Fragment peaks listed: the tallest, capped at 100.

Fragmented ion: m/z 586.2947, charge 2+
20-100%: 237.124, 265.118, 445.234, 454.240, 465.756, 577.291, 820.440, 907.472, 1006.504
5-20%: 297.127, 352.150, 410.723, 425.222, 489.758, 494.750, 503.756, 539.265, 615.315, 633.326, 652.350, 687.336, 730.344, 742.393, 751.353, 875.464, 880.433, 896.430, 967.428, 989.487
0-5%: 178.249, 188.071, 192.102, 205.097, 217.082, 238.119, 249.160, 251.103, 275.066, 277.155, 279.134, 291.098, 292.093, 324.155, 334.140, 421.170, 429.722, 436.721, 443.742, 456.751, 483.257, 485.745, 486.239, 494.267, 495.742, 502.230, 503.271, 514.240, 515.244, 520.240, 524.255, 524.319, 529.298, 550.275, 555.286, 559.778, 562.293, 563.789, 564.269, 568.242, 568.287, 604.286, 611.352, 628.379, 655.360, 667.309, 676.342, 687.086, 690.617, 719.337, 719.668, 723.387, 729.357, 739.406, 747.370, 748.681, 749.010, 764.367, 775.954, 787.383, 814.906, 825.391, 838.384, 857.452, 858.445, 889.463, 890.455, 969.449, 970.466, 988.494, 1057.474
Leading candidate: TYSPALNKMF
ID confidence: near certain
Could also be: -
Calculated mass: 1170.5743 Da | Intensity explained: 76% | Bonds covered: 8 of 9 | Taxon: Homo sapiens
Ion assignments: 297.13 [y2]; 425.22 [y3]; 539.27 [y4]; 652.35 [y5]; 723.39 [y6]; 820.44 [y7]; 410.72 [y7(2+)]; 907.47 [y8]; 454.24 [y8(2+)]; 265.12 [b2]; 352.15 [b3]; 520.24 [b5]; 633.33 [b6]; 747.37 [b7]; 875.46 [b8]; 1006.50 [b9]; 503.76 [b9(2+)]; 889.46 [y8-H2O]; 445.23 [y8-H2O(2+)]; 334.14 [b3-H2O]; 502.23 [b5-H2O]; 615.32 [b6-H2O]; 729.36 [b7-H2O]; 730.34 [b7-NH3]; 857.45 [b8-H2O]; 858.45 [b8-NH3]; 429.72 [b8-NH3(2+)]; 988.49 [b9-H2O]; 494.75 [b9-H2O(2+)]; 237.12 [a2]; 324.16 [a3]; 577.29 [parent-H2O(2+)]; 251.10 [int YS]; 524.32 [int PALNK]; 655.36 [int PALNKM]

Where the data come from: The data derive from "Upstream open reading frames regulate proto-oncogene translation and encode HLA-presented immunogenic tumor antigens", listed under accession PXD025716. organism=Homo sapiens. Data were acquired on peptides that had not been treated with a protease. MS/MS fragmentation: CID.